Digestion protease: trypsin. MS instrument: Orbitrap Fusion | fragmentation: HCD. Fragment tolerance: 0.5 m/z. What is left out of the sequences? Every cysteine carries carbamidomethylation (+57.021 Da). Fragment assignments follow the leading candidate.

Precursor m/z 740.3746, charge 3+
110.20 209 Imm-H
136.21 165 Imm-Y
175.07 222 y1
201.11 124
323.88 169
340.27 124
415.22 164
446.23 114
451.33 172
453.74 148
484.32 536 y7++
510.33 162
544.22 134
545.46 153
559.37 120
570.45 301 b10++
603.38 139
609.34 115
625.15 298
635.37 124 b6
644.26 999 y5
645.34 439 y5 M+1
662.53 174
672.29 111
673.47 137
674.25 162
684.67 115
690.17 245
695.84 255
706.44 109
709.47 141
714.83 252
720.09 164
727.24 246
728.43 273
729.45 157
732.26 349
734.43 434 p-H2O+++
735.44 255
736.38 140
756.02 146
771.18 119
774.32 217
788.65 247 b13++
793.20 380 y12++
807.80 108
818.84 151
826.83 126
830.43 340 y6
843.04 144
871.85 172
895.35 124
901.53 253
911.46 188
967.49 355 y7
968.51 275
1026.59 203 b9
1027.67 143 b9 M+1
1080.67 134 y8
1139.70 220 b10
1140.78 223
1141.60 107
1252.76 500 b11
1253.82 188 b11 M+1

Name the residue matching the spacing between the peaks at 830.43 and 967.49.
A gap of 137.06 fits histidine (H), residue mass 137.06.

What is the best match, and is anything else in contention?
{"LGLDHVDLYLIHWPCPDR": "99%"}

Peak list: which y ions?
y1, y5, y6, y7, y8 and y12.

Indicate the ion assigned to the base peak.
m/z 644.26 is identified as y5, representing the last 5 residues (PCPDR), charge 1+.

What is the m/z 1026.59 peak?
That's b9 at m/z 1026.59, in other words the first 9 residues (LGLDHVDLY), charge 1+.